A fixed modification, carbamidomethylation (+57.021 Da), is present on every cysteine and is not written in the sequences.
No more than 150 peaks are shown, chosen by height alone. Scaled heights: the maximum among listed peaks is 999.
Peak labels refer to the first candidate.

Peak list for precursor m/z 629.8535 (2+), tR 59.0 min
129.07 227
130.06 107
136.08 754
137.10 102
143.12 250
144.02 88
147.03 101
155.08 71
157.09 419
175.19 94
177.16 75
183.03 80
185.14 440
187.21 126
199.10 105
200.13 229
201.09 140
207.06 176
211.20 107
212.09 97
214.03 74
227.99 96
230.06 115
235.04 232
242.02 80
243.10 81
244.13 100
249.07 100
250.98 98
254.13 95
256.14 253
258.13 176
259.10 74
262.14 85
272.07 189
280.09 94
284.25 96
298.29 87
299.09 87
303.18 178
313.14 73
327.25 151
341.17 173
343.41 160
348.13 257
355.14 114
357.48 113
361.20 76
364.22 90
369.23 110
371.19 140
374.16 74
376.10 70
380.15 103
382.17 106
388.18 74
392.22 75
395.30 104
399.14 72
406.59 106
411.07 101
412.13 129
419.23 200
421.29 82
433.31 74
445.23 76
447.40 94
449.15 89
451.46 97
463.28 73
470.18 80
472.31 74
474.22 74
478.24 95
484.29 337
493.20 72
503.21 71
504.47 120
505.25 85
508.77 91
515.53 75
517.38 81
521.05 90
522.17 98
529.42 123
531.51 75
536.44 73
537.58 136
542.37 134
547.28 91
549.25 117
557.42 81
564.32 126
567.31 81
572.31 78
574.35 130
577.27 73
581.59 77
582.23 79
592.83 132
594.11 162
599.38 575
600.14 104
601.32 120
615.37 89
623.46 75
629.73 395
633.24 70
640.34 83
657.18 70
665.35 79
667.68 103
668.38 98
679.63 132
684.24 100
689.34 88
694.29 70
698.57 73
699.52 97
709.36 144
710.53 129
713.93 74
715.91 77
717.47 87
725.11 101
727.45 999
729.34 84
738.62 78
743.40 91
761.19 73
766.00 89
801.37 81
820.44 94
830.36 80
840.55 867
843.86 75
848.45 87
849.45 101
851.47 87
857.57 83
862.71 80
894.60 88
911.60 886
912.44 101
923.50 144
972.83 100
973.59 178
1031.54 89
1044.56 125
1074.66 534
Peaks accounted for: 136.08 [Imm-Y], 157.09 [a2], 185.14 [y1 or b2], 254.13 [y2-H2O], 348.13 [b3], 371.19 [y3], 419.23 [b4], 484.29 [y4], 599.38 [y5], 709.36 [y6-H2O], 727.45 [y6], 840.55 [y7], 911.60 [y8], 912.44 [y8 isotope], 1074.66 [y9]
Call: ALYALQDIVSR[Label:13C(6)15N(4)] 99%
Molecular formula: C50[13C]6H93N11[15N]4O17
Theoretical neutral mass: 1257.6957 Da
Cleavages seen: 7 of 10
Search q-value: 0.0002
Observed mass: 1257.692 Da
Stretches of unproven order: A1-L2, V9-R11

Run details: Species: Homo sapiens. The sample: strain: HEK293 Flp-In T-REx; material: whole cell lysate; medium: SILAC DMEM high glucose with 10% dialyzed FBS; time: 72 h after siRNA transfection; silac mix: TRABD siRNA versus non-targeting siRNA. Proteolysis was carried out with trypsin. Mass spectrometer: Orbitrap Ascend. Fragmentation method: HCD. Fragment masses are of low resolution, good to about 0.5 m/z.